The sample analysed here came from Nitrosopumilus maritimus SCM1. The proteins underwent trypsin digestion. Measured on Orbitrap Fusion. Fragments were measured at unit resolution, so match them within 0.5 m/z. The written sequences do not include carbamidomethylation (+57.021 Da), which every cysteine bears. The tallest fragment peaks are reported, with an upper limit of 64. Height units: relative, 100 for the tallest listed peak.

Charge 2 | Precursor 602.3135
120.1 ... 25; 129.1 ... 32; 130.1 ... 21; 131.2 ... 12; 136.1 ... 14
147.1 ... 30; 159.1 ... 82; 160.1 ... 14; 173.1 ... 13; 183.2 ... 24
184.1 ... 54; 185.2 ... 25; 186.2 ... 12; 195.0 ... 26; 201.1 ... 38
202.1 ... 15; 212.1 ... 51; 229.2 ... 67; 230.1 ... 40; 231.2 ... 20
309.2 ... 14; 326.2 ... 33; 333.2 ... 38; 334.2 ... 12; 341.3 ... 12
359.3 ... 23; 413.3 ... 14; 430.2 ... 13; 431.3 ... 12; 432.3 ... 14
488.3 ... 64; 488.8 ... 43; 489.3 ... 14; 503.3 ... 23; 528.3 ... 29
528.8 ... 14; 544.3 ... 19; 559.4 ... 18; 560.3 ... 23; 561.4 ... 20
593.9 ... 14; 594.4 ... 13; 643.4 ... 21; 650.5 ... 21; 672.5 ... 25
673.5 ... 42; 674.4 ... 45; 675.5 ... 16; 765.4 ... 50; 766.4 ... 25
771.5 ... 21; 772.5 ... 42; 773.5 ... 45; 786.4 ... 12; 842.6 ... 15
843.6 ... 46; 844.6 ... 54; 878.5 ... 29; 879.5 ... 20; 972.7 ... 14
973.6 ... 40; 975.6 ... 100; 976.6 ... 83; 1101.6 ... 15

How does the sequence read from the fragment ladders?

A neutral mass of 1202.612 Da follows from the precursor at m/z 602.3135 with charge 2+.

Reading from the C-terminal end, the y series starts at water plus a proton (19.018):
y1 147.1: +128.1 = K/Q
y2 333.2: +186.1 = W
y3 432.3: +99.1 = V
y4 503.3: +71.0 = A
y5 650.5: +147.2 = F
y6 765.4: +114.9 = D
y7 878.5: +113.1 = L/I
y8 975.6: +97.1 = P
Final y -> MH+: 228.0 = a gap that may be D + L/I, or E + V, or M + P, or N + N (this step gives no order)

b series from the N-terminal end, starting value H+ (1.007):
b2 229.2: +228.2 = a gap that may be D + L/I, or E + V, or M + P, or N + N (this step gives no order)
b3 326.2: +97.0 = P
b 772.5: +446.3 = a gap that this step does not resolve
Taking water and the last b ion from MH+ leaves 413.1 = a gap that this step does not resolve

The steps fix [228.2 Da]PLDFAVW(K/Q), where a mass stands for residues that they leave open. L = Leu or Ile.

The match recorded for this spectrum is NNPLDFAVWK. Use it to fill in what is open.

The gap of 228.2 is NN, calculated 228.086.
The whole peptide comes to 1202.608 Da, against 1202.612 measured.

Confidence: almost certain, 99%
Ion assignments:
Imm-F: 120.1
y1-H2O: 129.1
y1: 147.1
Imm-W: 159.1
a2: 201.1
b2-NH3: 212.1
b2: 229.2
b3-NH3: 309.2
b3: 326.2
y2: 333.2
y3: 432.3
y8++: 488.3
y4: 503.3
y5: 650.5
y6: 765.4
y6 13C: 766.4
b7: 772.5
y7: 878.5
y7 13C: 879.5
y8: 975.6